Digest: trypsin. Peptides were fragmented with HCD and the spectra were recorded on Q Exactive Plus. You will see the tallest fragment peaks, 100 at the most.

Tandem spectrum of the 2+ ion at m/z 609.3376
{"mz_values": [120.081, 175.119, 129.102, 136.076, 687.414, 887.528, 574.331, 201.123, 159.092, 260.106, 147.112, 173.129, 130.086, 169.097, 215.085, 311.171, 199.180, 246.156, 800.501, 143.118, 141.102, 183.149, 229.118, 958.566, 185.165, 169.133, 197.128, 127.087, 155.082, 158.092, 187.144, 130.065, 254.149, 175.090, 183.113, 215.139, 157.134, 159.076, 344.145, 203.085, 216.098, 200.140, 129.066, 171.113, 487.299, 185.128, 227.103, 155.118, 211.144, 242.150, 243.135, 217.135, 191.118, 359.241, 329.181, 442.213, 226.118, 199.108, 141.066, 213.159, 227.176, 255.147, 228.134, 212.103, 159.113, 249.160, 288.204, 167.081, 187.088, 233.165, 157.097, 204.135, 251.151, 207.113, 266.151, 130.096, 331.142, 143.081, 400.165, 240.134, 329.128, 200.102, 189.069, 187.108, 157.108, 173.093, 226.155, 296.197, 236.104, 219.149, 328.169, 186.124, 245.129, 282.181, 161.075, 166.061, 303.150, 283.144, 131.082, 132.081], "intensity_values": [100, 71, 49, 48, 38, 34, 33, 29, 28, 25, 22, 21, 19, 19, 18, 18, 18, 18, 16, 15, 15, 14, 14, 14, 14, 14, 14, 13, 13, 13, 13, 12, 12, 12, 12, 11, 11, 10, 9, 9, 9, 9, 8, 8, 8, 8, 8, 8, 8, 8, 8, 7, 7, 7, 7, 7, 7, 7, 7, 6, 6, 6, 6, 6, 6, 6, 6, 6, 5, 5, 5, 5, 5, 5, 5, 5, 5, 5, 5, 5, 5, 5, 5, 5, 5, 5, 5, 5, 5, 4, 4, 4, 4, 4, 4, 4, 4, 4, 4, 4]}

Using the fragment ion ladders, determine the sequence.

Precursor m/z = 609.3376, charge = 2+, neutral mass = 1216.661 Da.

Reading from the C-terminal end, the y series starts at water plus a proton (19.018):
y1 175.119: +156.101 = R
y2 246.156: +71.037 = A
y3 359.241: +113.085 = L/I
y4 487.299: +128.058 = Q
y5 574.331: +87.032 = S
y6 687.414: +113.083 = L/I
y7 800.501: +113.087 = L/I
y8 887.528: +87.027 = S
y9 958.566: +71.038 = A
From the last y ion to the whole peptide (MH+): 259.10 = possibly C + R, or M + Q

b ions: N-terminus first, starting mass one proton (1.007):
b? 129.066: +128.059 = possibly Q, or A + G
b? 260.106: +131.040 = M
b? 331.142: +71.036 = A

These singly charged ions give only part of the sequence: <128.059>MASLLSQLAR. L stands for leucine or isoleucine, which have the same mass.

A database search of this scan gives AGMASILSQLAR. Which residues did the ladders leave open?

128.059 Da is AG, whose residues add up to 128.059.
The peptide's calculated mass is 1216.660 Da.

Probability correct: 99%
Ion assignments: {"b2": 129.066, "y1-H2O": 157.108, "y1-NH3": 158.092, "y1": 175.119, "y2": 246.156, "b3": 260.106, "a4": 303.150, "internal-LSQ-H2O": 311.171, "internal-LSQ": 329.181, "b4": 331.142, "y3": 359.241, "b5-H2O": 400.165, "y4": 487.299, "y5": 574.331, "y6": 687.414, "y7": 800.501, "y8": 887.528, "y9": 958.566}